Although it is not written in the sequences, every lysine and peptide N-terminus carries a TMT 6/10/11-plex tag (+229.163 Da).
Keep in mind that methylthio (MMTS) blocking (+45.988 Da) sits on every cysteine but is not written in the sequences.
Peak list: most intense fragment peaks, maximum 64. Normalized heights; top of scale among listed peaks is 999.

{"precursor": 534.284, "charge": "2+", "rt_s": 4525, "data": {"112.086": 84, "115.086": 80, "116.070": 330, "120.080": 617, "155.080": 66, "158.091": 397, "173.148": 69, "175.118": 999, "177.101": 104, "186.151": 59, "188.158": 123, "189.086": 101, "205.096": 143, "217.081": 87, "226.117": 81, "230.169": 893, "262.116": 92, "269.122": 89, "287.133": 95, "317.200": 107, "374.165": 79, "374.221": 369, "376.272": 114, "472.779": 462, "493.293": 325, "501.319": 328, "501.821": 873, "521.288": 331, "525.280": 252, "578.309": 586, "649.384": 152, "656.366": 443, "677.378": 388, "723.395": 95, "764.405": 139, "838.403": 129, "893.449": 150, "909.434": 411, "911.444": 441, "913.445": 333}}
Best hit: SGFGVSER
Match confidence: almost certain
PTMs: only the fixed ones
Formula: C43[13C]4H75N12[15N]O15
Share of listed intensity explained: 59%
Bonds covered: 7 of 7
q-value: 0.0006
Precursor neutral mass: 1066.553 Da
Stretches of unproven order: none
Assignments: 175.12 [y1] | 317.20 [b1] | 374.22 [b2] | 521.29 [b3] | 578.31 [b4] | 677.38 [b5] | 764.41 [b6] | 893.45 [b7] | 158.09 [y1-NH3] | 287.13 [y2-NH3] | 374.17 [y3-NH3] | 493.29 [a3] | 649.38 [a5] | 525.28 [precursor-H2O++] | 177.10 [int(GF-CO)] | 189.09 [int(SE-CO)] | 205.10 [int(GF)] | 217.08 [int(SE)] | 262.12 [int(GFG)] | 112.09 [imm R-NH3] | 120.08 [imm F] | 230.17 [intact tag]

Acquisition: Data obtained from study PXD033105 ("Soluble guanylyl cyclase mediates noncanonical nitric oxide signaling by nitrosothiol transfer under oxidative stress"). Organisms in this study: Mus musculus and Rattus norvegicus. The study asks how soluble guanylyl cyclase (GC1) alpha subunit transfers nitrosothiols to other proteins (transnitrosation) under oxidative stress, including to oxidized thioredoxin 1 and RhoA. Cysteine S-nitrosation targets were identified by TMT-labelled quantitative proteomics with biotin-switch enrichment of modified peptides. Digest: trypsin. Instrument: Q Exactive HF.